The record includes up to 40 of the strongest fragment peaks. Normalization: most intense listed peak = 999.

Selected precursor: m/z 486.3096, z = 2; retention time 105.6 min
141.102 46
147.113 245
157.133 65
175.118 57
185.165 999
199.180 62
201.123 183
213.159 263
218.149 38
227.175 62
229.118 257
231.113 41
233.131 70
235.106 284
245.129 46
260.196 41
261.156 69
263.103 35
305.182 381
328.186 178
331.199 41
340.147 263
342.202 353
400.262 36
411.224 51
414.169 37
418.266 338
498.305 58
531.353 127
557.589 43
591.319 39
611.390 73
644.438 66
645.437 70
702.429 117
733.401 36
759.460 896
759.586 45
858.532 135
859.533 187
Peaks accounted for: 147.11: y1 +K; 218.15: y2 +A; 305.18: y3 +S; 418.27: y4 +L; 531.35: y5 +I; 644.44: y6 +L; 759.46: y7 +D; 858.53: y8 +V; 213.16: b2 +LV; 328.19: b3 +D; 201.12: y2-NH3; 185.17: a2; 199.18: LI-CO internal; 227.18: LI internal; 229.12: DL internal; 342.20: DLI internal
ID: LVDLILSAK
Reliability: confident
Other possibilities: none in contention
Modifications: none
Formula: C45H82N10O13
Theoretical neutral mass: 970.6063 Da
Bond coverage: 8 of 8
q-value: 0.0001
From protein: Uncharacterized protein (Bd2680, Q6MJT8)
Observed mass: 970.605 Da
Order not shown by the fragments: none

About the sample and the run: Protein cleavage by trypsin. The technique used to fragment the peptides was HCD.